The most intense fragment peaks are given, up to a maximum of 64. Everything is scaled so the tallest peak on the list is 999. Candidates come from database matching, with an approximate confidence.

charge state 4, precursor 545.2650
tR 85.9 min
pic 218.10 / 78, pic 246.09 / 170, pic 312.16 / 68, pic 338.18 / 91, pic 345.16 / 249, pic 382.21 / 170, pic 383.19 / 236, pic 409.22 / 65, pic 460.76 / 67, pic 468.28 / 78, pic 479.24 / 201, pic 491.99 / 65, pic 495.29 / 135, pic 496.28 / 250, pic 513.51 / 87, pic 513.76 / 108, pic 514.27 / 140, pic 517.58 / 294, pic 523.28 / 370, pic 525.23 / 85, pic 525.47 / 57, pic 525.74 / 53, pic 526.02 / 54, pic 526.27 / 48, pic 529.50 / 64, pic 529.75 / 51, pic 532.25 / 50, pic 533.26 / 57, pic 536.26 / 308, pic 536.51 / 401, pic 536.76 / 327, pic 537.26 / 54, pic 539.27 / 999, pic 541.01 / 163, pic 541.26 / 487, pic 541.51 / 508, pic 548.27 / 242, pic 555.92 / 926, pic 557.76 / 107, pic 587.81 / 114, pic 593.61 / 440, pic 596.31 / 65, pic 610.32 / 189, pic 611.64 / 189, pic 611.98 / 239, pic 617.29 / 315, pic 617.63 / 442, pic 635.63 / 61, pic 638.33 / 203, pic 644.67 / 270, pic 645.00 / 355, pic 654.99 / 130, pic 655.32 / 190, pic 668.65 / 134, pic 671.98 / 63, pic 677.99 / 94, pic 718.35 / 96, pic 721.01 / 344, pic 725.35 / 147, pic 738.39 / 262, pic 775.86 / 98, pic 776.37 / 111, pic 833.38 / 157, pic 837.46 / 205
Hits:
1. QSIAIDDC(+57.02)TFHQC(+57.02)VRLSK (prob. 99%)
Share of listed intensity explained: 41%
Cleavages seen: 10 of 17
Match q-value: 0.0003
From protein: AP-2 complex subunit mu (Ap2m1, P84091)
Location: 239-256
Taxon: Mus musculus
Explained peaks:
y8++	514.27
y9++ +F	587.81
y10++ +T	638.33
y11++ +C(+57.02)	718.35
y11+++	479.24
y12++ +D	775.86
y12+++	517.58
y13++ +D	833.38
y13+++	555.92
y14+++ +I	593.61
y15+++ +A	617.29
y16+++ +I	654.99
b17+++	677.99
b3-NH3	312.16
b4-H2O	382.21
b4-NH3	383.19
b5-H2O	495.29
b5-NH3	496.28
b6-H2O	610.32
b7-H2O	725.35
precursor-NH3++++	541.01
y15+++ iso1	617.63
y16+++ iso1	655.32
y12++ iso1	776.37

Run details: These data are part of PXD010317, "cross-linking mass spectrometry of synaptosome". Sample organism: Mus musculus. Experimental condition: run type: fraction series; strain: C57BL/6; material: hippocampus; extract: synaptosome fraction; treatment: DSSO cross-linking; fraction: SCX fraction 18. Proteolytic enzyme: trypsin. Acquisition details: instrument LTQ Orbitrap Elite, fragmentation CID.